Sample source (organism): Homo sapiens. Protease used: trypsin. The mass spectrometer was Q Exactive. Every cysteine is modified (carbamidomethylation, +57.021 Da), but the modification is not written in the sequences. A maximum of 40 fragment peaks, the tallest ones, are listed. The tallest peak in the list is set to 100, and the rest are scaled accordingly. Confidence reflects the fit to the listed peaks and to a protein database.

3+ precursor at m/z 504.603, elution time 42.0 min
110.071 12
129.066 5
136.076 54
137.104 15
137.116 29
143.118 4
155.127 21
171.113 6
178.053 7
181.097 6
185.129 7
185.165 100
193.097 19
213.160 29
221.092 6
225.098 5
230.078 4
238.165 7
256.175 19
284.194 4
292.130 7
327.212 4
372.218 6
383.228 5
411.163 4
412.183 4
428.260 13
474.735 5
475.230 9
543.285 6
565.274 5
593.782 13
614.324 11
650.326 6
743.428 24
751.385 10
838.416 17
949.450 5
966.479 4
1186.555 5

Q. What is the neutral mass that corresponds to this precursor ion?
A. 1510.787 Da; that is (m/z − 1.00728) times 3.

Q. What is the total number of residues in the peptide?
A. Number of residues: 14.

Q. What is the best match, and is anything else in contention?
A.
  IVIGYQSHADTATK(+8.01) (prob. 99%)

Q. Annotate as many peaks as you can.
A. immonium H 110.071, immonium Y 136.076, y1-H2O 137.116, int. IG-CO 143.118, y1 155.127, int. IG 171.113, a2 185.165, int. GY-CO 193.097, b2 213.160, int. GY 221.092, int. SH 225.098, y2-H2O 238.165, y2 256.175, int. YQ 292.130, y3 327.212, int. SHAD 411.163, y4 428.260, y9-H2O 2+ 474.735, y9-NH3 2+ 475.230, y5 543.285, y10 2+ 565.274, y11 2+ 593.782, y6 614.324, y12 2+ 650.326, y7 751.385, y8 838.416, y9-NH3 949.450, y9 966.479, y11 1186.555

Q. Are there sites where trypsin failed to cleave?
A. It has none.